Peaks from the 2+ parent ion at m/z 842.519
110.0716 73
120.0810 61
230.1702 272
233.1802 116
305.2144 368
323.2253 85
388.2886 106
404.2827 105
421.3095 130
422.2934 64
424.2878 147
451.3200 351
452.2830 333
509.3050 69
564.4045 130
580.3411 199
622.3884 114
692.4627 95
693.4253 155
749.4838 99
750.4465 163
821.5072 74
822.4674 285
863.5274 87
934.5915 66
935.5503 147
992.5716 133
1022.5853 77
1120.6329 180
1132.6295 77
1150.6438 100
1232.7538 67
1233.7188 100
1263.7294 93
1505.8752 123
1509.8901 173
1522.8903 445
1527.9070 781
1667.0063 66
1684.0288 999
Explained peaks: y1+ at 451.3200; y2+ at 564.4045; y3+ at 692.4627; y4+ at 821.5072; y5+ at 934.5915; y8+ at 1232.7538; b1+ at 452.2830; b2+ at 509.3050; b3+ at 622.3884; b4+ at 750.4465; b5+ at 863.5274; b6+ at 992.5716; b7+ at 1120.6329; b8+ at 1233.7188; a1+ at 424.2878; p+ at 1684.0288; F immonium at 120.0810; whole tag at 305.2144
Call: [TMTpro]-FGLQLEQLK[TMTpro] (prob. 0.99)
Mods: a TMTpro tag on the N-terminus and a TMTpro tag on K9 | Theoretical neutral mass: 1683.0216 Da | Share of listed intensity explained: 48% | Bonds covered: 8 of 8 | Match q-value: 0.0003 | Protein: Spermatogenesis-associated protein 20 (SPATA20, A0A9F2KVE3) | Location: 467-475 | Taxon: Python bivittatus | Observed mass: 1683.023 Da

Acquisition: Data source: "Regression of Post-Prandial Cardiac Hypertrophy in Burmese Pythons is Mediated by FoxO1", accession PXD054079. Origin (species): Python bivittatus. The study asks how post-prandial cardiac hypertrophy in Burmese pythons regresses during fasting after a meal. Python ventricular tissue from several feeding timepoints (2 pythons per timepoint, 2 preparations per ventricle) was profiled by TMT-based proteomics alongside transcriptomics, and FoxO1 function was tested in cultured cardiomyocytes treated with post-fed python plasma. The sample: material: heart ventricle tissue; mixed: pooled feeding timepoints (TMT multiplex). Digest: trypsin. MS used: Q Exactive HF-X. Note that fragments of known charge are reported as if singly charged.